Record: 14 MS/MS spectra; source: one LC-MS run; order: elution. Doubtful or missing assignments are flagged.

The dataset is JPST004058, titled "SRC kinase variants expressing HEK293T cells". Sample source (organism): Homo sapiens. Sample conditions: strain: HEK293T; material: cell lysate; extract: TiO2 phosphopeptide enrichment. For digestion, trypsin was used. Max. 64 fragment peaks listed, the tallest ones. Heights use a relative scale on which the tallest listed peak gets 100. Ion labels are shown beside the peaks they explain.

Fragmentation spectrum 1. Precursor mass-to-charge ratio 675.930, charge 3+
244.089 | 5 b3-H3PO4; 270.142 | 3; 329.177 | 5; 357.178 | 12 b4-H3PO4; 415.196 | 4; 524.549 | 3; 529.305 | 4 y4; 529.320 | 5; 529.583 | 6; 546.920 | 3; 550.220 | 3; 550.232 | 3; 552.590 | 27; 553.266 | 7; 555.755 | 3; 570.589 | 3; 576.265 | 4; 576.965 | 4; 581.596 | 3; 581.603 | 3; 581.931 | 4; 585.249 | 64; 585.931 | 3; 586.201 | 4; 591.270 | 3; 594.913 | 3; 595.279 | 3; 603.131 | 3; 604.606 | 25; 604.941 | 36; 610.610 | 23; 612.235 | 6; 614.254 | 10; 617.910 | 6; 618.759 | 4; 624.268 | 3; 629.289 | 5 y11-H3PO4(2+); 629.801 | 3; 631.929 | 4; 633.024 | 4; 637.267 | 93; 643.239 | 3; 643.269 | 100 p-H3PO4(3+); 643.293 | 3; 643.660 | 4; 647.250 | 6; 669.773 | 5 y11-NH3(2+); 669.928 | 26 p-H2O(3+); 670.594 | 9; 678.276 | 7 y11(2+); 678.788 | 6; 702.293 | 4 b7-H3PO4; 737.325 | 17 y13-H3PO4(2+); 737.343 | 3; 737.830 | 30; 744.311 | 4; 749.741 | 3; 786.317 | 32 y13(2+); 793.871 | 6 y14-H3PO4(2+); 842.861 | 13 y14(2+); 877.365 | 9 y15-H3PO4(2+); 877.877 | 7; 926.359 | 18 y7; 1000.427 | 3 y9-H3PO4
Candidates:
1. SSS(+79.97)ISEEKGDS(+79.97)DDEKPR (confidence 80%)
2. S(+79.97)SSISEEKGDS(+79.97)DDEKPR (confidence 15%)
3. SS(+79.97)SISEEKGDS(+79.97)DDEKPR (confidence 5%)
Source protein: Apoptotic chromatin condensation inducer in the nucleus (ACIN1, Q9UKV3)
Protein positions: 206-222

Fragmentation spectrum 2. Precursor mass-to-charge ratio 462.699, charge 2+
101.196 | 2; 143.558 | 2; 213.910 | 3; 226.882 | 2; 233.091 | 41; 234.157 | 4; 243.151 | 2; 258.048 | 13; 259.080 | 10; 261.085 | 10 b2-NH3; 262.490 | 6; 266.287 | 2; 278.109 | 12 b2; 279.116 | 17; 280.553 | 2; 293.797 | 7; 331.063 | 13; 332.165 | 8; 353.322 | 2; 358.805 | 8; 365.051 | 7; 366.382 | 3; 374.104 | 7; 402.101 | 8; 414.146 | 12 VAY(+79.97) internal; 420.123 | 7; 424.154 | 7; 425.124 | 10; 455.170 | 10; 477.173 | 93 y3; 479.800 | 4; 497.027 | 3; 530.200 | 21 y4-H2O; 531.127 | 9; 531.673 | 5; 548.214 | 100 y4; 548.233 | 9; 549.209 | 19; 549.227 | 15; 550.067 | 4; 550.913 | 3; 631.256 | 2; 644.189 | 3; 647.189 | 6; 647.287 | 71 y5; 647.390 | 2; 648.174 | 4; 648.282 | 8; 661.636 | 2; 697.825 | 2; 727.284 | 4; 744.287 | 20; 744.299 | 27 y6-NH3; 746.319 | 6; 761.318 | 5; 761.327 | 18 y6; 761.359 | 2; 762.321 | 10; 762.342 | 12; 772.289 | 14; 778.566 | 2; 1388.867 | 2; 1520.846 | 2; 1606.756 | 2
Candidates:
1. YNVAY(+79.97)SK (confidence 99%)
PTMs: phosphorylation on Y5
Share of listed intensity explained: 49%
Source protein: Poly(ADP-ribose) glycohydrolase (PARG, Q86W56)
Protein positions: 560-566

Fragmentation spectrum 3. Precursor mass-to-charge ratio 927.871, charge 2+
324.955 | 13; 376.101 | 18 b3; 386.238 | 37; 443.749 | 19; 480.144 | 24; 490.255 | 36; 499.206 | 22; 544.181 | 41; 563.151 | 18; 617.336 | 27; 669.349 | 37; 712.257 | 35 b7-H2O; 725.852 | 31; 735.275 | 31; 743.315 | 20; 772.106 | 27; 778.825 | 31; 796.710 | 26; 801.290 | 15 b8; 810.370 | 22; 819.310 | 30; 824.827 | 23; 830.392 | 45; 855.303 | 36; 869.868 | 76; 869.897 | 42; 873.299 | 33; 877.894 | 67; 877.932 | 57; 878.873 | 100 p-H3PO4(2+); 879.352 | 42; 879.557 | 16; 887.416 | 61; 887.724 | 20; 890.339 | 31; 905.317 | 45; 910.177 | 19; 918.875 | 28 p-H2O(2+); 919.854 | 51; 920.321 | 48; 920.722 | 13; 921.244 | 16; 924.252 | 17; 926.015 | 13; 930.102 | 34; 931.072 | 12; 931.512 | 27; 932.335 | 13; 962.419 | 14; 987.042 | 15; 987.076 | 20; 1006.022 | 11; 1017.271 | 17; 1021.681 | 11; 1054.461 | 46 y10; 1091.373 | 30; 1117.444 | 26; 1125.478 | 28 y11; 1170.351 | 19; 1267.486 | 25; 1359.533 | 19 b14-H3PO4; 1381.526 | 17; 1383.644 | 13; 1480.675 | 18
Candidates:
1. AHS(+79.97)PAEGASVES(+79.97)SSPGPK (confidence 25%)
2. AHS(+79.97)PAEGASVESSS(+79.97)PGPK (confidence 15%)
3. AHS(+79.97)PAEGASVESS(+79.97)SPGPK (confidence 15%)
4. AHS(+79.97)PAEGAS(+79.97)VESSSPGPK (confidence 5%)

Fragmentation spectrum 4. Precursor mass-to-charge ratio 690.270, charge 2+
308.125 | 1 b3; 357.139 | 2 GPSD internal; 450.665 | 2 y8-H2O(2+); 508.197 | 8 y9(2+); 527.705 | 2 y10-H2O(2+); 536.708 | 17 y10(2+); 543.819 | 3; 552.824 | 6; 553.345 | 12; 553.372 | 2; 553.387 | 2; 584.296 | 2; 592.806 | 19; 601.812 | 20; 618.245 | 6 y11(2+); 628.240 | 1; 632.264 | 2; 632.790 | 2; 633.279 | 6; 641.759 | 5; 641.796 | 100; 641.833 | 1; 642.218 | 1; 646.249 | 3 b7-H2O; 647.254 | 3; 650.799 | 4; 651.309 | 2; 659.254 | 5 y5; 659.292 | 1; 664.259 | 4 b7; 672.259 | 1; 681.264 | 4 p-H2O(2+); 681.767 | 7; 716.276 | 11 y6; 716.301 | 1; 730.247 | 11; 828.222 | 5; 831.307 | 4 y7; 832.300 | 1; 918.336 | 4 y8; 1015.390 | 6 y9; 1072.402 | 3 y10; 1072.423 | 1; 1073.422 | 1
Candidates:
1. SGYGPSDGPSY(+79.97)GR (confidence 98%)
PTMs: phosphorylation on Y11
Share of listed intensity explained: 27%
Source protein: BAG family molecular chaperone regulator 4 (BAG4, O95429)
Protein positions: 7-19

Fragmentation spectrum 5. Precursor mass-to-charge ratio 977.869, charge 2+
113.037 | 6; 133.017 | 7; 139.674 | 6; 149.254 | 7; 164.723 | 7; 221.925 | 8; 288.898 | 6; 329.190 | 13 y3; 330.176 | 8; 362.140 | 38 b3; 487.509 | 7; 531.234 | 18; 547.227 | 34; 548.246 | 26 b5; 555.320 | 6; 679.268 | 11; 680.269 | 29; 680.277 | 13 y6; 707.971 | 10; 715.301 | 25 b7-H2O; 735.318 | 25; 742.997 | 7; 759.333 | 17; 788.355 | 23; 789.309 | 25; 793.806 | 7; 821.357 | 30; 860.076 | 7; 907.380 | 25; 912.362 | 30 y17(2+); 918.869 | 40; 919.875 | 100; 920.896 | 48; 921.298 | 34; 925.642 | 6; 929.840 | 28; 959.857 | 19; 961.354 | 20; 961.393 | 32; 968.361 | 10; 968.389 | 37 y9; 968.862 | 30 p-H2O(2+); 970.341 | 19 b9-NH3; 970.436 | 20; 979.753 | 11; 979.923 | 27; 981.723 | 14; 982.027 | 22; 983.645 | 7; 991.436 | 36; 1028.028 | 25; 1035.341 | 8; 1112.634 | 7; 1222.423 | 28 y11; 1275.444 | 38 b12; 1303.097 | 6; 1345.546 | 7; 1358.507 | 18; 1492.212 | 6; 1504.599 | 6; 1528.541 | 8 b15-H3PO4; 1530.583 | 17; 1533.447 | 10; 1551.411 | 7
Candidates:
1. METVSNASS(+79.97)SSNPSS(+79.97)PGR (confidence 35%)
2. METVSNAS(+79.97)SSSNPSS(+79.97)PGR (confidence 30%)
3. METVSNASS(+79.97)SSNPS(+79.97)SPGR (confidence 5%)
4. METVSNAS(+79.97)SSSNPS(+79.97)SPGR (confidence 5%)

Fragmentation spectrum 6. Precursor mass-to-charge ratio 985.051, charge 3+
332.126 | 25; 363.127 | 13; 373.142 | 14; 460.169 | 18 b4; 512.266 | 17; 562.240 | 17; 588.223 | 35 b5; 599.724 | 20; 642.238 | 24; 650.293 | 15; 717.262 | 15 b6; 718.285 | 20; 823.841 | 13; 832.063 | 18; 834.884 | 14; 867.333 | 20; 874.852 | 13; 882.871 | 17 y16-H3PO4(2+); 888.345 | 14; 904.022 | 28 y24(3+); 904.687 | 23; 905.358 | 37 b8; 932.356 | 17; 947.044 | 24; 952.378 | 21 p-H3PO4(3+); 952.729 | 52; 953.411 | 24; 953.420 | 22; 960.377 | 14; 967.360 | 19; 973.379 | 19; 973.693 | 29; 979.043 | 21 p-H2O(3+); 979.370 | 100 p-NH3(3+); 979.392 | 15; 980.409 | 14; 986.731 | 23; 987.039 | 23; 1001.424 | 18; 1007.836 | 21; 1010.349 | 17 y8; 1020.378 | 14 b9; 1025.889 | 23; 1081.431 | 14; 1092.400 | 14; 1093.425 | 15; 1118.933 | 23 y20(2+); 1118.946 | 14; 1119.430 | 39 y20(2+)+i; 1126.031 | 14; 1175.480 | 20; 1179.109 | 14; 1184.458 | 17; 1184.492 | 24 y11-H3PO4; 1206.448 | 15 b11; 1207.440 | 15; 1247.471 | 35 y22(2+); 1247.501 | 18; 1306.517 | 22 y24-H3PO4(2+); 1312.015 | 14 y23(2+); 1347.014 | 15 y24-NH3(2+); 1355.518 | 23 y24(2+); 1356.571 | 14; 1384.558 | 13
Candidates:
1. DQSEQETSDADQHVTSNASDS(+79.97)ESSYR (confidence 30%)
2. DQSEQETSDADQHVTSNASDSES(+79.97)SYR (confidence 20%)
3. DQSEQETSDADQHVTSNAS(+79.97)DSESSYR (confidence 15%)
4. DQSEQETSDADQHVTSNASDSESS(+79.97)YR (confidence 15%)

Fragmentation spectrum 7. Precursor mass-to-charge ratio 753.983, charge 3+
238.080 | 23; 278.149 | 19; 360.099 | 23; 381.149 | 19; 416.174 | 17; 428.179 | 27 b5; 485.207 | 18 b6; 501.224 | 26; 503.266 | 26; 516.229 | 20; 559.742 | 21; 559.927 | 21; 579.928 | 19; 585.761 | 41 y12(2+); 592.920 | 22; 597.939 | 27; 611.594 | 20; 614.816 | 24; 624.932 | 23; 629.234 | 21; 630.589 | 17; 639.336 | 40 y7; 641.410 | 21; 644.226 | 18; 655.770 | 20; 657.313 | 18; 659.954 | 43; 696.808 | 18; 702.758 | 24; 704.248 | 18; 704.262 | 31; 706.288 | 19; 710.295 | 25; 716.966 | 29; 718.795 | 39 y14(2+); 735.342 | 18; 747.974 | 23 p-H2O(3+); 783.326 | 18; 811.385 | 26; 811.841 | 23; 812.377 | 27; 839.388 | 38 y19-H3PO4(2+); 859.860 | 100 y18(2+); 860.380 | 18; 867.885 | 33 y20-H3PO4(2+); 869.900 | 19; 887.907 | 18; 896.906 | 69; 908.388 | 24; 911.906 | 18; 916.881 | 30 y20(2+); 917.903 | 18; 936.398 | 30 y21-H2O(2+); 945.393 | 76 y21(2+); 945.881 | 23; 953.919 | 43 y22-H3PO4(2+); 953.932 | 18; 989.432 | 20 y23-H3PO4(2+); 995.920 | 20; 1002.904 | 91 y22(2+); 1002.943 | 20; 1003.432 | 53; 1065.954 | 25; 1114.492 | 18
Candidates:
1. (+42.01)-AAADGGGPGGAS(+79.97)VGTEEDGGGVGHR (confidence 85%)
PTMs: acetylation on the N-terminus and phosphorylation on S12
Share of listed intensity explained: 36%
Source protein: Structural maintenance of chromosomes flexible hinge domain-containing protein 1 (SMCHD1, A6NHR9)
Protein positions: 2-26

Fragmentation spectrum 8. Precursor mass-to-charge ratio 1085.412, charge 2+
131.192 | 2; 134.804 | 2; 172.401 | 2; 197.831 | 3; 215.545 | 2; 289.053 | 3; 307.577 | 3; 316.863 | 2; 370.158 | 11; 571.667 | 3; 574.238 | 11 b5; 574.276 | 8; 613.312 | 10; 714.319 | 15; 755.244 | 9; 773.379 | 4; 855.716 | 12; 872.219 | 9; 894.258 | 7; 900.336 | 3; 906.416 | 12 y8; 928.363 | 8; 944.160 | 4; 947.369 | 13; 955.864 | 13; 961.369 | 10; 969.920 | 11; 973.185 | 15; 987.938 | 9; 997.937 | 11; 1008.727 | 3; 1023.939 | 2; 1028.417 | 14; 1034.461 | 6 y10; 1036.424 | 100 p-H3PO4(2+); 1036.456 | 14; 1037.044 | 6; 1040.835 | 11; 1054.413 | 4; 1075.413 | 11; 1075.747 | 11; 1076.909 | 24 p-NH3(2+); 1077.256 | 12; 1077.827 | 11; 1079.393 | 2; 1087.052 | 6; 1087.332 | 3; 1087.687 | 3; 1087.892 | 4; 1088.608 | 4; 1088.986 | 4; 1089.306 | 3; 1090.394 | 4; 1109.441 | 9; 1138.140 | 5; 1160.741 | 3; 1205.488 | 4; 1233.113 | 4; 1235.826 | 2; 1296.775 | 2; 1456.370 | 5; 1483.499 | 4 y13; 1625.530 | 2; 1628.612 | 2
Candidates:
1. KDSNELS(+79.97)DS(+79.97)AGEEDSADLK (confidence 50%)
2. KDSNELSDS(+79.97)AGEEDS(+79.97)ADLK (confidence 5%)

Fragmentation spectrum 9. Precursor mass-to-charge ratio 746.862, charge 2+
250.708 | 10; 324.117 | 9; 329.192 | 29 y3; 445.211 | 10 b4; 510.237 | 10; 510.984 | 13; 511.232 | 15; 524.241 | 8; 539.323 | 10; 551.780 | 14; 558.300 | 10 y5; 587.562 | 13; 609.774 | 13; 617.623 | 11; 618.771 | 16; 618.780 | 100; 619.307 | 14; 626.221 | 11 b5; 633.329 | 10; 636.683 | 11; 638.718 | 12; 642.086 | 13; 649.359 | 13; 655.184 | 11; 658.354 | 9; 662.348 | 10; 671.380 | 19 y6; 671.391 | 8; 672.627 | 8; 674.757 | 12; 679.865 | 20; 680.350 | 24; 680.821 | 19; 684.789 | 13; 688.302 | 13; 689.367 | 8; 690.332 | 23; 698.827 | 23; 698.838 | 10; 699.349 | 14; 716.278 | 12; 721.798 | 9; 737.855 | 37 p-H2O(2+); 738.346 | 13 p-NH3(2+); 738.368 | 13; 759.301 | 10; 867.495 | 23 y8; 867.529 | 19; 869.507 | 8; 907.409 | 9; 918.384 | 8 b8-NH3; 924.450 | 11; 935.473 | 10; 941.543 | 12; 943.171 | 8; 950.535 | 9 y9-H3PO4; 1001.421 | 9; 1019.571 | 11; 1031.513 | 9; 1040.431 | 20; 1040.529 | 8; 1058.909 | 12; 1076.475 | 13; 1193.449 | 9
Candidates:
1. QQTST(+79.97)PVLTQPGR (confidence 80%)
2. QQTS(+79.97)TPVLTQPGR (confidence 5%)
Source protein: Rho GTPase-activating protein 21 (ARHGAP21, Q5T5U3)
Protein positions: 230-242

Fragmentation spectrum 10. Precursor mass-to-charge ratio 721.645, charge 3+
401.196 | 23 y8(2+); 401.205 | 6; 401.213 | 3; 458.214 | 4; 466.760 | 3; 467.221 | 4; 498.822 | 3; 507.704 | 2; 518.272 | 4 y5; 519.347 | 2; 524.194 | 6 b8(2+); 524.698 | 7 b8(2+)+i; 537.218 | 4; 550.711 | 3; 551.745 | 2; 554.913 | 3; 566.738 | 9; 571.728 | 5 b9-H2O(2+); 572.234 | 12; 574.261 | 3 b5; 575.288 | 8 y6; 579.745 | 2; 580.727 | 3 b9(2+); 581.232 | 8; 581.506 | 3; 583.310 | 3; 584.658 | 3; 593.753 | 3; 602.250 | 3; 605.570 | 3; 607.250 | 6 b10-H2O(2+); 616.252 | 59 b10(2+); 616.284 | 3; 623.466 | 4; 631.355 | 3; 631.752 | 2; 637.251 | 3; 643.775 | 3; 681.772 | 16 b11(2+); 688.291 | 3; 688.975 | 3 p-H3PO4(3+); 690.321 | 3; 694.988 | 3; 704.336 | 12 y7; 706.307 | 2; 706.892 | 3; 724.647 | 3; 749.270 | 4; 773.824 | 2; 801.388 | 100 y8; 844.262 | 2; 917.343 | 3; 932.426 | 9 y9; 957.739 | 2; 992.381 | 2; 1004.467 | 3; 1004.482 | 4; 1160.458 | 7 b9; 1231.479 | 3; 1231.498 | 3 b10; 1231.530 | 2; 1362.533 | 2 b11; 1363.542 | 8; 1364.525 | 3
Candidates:
1. SSNREY(+79.97)ETLAMPEGSQAGR (confidence 90%)
PTMs: phosphorylation on Y6
Share of listed intensity explained: 63%
Source protein: Transcription termination factor 1 (TTF1, Q15361)
Protein positions: 226-244

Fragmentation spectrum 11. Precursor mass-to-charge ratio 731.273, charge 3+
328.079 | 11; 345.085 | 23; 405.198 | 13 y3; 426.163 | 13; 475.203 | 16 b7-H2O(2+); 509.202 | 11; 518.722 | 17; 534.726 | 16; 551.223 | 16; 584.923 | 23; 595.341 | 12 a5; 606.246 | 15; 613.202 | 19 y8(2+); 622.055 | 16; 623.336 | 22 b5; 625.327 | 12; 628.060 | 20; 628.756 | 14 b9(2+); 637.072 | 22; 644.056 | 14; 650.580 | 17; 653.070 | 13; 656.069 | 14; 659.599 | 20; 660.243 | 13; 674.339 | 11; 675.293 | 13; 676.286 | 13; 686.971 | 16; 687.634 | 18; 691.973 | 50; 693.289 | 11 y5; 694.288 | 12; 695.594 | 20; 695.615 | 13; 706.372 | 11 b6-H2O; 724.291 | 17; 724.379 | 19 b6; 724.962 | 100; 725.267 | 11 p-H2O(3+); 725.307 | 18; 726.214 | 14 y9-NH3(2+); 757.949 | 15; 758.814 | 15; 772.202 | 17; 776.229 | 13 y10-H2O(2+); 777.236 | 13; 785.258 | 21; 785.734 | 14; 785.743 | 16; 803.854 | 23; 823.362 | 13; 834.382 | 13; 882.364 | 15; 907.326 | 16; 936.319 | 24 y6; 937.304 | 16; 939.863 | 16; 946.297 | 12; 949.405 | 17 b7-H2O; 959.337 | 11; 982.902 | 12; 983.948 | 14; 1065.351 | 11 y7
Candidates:
1. LHC(+57.02)IVTY(+79.97)C(+57.02)EY(+79.97)C(+57.02)QEEK (confidence 98%)
PTMs: carbamidomethylation on C3, phosphorylation on Y7, carbamidomethylation on C8, phosphorylation on Y10 and carbamidomethylation on C11
Share of listed intensity explained: 20%
Source protein: Zinc finger MYM-type protein 2 (ZMYM2, Q9UBW7)
Protein positions: 674-688

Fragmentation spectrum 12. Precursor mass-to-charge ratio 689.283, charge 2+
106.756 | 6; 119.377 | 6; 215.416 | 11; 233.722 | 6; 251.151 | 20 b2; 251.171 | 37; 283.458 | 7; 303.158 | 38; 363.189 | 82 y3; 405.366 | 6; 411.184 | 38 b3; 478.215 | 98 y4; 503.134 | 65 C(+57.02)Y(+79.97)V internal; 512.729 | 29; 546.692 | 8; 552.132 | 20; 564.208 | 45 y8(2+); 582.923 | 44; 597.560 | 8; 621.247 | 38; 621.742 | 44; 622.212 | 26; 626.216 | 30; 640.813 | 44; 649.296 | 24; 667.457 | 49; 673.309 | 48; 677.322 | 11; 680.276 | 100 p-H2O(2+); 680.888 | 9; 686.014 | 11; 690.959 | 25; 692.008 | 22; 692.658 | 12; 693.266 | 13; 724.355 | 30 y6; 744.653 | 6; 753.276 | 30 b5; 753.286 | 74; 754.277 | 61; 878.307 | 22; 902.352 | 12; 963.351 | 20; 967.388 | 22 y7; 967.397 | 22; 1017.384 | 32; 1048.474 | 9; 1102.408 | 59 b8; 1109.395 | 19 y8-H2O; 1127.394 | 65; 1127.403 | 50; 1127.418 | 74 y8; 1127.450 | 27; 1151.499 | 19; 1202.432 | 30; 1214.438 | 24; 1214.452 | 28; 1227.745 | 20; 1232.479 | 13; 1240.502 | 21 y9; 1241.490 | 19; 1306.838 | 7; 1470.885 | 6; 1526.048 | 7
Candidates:
1. HLC(+57.02)Y(+79.97)VFDSEK (confidence 99%)
PTMs: carbamidomethylation on C3 and phosphorylation on Y4
Share of listed intensity explained: 37%
Source protein: PTB domain-containing engulfment adapter protein 1 (GULP1, Q9UBP9)
Protein positions: 123-132

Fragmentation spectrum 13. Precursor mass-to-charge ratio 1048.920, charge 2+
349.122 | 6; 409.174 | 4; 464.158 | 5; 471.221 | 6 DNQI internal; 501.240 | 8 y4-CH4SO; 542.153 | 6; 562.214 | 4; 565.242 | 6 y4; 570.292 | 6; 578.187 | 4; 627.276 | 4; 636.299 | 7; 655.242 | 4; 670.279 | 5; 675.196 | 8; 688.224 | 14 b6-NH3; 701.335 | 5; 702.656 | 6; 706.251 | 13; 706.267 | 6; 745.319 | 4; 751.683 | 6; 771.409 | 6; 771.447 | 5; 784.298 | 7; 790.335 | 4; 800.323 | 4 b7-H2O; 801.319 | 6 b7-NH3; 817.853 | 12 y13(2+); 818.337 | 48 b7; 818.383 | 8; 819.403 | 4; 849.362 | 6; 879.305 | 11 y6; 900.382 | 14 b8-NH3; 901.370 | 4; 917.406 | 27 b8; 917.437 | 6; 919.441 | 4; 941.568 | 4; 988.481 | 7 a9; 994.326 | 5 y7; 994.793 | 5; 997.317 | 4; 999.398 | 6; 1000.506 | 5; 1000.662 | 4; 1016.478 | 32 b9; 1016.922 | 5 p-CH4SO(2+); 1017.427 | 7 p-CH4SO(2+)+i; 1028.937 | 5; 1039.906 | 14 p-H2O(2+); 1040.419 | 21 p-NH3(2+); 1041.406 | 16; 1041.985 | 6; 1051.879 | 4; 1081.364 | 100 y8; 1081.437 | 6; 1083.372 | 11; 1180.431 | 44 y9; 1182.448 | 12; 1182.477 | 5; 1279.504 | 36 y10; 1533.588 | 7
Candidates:
1. TDMDNQIVVSDY(+79.97)AQM(+15.99)DR (confidence 90%)
PTMs: phosphorylation on Y12 and oxidation on M15
Share of listed intensity explained: 62%
Source protein: T-complex protein 1 subunit delta (CCT4, P50991)
Protein positions: 258-274

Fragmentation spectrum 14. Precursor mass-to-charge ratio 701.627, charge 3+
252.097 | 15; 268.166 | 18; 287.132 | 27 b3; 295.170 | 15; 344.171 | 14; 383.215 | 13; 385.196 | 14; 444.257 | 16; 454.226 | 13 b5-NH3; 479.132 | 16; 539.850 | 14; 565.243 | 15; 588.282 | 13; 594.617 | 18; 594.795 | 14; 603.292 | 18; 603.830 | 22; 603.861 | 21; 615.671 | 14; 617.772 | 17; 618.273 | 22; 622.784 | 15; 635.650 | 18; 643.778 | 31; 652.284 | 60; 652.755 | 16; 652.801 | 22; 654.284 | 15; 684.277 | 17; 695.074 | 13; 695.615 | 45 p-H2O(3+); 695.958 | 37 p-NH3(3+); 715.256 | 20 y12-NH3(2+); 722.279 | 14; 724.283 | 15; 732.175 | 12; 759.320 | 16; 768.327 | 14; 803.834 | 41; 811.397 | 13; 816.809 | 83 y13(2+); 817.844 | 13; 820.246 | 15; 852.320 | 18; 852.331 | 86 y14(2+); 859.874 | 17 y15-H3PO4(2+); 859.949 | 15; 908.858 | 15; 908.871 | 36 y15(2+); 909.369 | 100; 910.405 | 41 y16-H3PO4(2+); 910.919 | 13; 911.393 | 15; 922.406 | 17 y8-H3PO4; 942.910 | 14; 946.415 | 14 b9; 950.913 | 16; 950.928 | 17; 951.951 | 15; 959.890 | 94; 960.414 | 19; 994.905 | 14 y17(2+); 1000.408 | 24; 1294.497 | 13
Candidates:
1. NATLAWDSSHSS(+79.97)IQNS(+79.97)PK (confidence 55%)
2. NATLAWDSSHS(+79.97)SIQNS(+79.97)PK (confidence 20%)